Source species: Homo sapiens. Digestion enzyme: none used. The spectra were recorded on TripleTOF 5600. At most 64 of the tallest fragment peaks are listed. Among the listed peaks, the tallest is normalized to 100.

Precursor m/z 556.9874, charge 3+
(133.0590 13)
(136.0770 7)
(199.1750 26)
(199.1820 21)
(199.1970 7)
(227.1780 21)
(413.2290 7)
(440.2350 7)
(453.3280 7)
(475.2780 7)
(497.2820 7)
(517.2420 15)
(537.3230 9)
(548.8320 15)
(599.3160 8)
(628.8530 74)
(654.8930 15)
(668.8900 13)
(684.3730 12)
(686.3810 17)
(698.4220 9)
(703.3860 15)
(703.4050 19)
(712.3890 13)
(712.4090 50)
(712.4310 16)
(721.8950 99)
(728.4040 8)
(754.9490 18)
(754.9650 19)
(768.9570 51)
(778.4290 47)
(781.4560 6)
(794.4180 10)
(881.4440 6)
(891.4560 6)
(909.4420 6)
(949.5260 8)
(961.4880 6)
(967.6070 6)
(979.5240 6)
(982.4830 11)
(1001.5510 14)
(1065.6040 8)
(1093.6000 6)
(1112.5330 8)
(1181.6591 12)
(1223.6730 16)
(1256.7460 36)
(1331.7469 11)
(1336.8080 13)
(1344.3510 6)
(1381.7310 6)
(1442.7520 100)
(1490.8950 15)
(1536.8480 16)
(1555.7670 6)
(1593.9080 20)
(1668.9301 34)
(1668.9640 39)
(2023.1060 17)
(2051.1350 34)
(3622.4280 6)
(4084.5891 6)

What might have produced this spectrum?
#1 IIADVRAAREQISIGG, 99%

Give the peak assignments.
y2 = 133.0590, a2 = 199.1820, b2 = 227.1780, b9-NH3(2+) = 475.2780, y12(2+) = 628.8530, b12(2+) = 668.8900, y13(2+) = 686.3810, b13-H2O(2+) = 703.4050, b13(2+) = 712.4090, y14(2+) = 721.8950, b14(2+) = 768.9570, y15(2+) = 778.4290, y10 = 1001.5510, b11 = 1223.6730, y14 = 1442.7520, b15 = 1593.9080

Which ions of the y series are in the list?
y2, y10, y12, y13, y14 and y15.